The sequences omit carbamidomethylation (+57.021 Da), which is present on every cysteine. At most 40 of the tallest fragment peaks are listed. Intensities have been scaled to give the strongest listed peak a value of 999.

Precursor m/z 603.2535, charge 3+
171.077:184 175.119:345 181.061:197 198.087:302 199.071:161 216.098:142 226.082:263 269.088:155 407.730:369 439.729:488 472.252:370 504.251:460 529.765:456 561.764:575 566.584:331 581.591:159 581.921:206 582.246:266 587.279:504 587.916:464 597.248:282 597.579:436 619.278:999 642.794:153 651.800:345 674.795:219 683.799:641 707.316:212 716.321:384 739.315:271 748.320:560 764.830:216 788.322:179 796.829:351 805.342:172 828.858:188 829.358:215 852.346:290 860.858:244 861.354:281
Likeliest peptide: NTN(-nh3)EEDDEVREAM(ox)TR [60%] or N(-nh3)TNEEDDEVREAM(ox)TR [10%]
Fragment matches for the leading candidate: y1 at 175.119 | b2-18 at 198.087 | b2-17 at 199.071 | b2 at 216.098 | y7-64^2 at 407.730 | y7^2 at 439.729 | y8-64^2 at 472.252 | y8^2 at 504.251 | y9-64^2 at 529.765 | y9^2 at 561.764 | p-64^3 at 581.921 | y10-64^2 at 587.279 | p-18^3 at 597.248 | p-17^3 at 597.579 | y10^2 at 619.278 | y11-64^2 at 651.800 | y11-18^2 at 674.795 | y11^2 at 683.799 | y12-64^2 at 716.321 | y12-18^2 at 739.315 | y12^2 at 748.320 | y13-64^2 at 764.830 | y13-17^2 at 788.322 | y13^2 at 796.829

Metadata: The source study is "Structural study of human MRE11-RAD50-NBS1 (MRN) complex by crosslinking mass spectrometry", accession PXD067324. This sample is of Homo sapiens origin. The protein sample was treated with trypsin for digestion. Data were collected on Orbitrap Exploris 480. Fragment m/z values are singly charged equivalents where a charge could be assigned, and as recorded otherwise.